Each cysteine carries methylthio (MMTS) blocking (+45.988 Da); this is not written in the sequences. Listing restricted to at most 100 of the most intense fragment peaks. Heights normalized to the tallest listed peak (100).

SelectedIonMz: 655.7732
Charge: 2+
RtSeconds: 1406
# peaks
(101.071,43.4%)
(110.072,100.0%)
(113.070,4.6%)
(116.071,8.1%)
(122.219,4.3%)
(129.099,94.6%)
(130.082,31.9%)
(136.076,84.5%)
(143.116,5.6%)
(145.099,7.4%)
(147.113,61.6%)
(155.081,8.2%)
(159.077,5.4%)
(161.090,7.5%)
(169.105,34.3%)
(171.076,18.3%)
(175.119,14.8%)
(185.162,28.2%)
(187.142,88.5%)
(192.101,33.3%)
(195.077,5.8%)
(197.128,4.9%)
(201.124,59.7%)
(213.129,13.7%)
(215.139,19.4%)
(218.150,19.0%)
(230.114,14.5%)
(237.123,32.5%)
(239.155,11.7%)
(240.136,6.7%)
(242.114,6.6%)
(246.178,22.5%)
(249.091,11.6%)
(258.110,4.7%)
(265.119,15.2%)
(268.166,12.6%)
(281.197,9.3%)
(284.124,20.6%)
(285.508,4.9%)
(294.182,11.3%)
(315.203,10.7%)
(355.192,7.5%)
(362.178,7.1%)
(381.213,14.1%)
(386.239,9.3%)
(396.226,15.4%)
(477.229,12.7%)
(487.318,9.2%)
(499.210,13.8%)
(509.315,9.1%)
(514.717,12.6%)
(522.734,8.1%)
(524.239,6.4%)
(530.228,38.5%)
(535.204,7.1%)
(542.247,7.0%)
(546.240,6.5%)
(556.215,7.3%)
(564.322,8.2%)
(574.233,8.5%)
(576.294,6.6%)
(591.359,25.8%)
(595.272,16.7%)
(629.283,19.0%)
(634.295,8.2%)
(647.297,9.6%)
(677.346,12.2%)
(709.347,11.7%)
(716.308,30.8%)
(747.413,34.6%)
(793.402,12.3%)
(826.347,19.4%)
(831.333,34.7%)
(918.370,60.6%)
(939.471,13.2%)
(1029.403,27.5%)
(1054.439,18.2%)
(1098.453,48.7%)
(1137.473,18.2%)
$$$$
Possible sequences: {"YTQSN(+0.98)SVCYAK": "firm, 99%"}
Molecular formula: C55H83N13O20S2
Monoisotopic mass: 1309.5319 Da
Error: -0.0 ppm
Measured neutral mass: 1309.532 Da
Matched peaks: 101.071 = imm Q, 136.076 = imm Y, 147.113 = y1, 201.124 = y2-NH3, 218.150 = y2, 237.123 = a2, 265.119 = b2, 381.213 = y3, 514.717 = y9-H2O++, 574.233 = y10++, 629.283 = y5, 716.308 = y6, 831.333 = y7, 918.370 = y8, 1029.403 = y9-NH3

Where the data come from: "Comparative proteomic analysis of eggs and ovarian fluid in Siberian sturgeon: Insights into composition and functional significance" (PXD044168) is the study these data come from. The biological source of the sample is Acipenser baerii. Digested with trypsin. Data acquired on Orbitrap Exploris 480.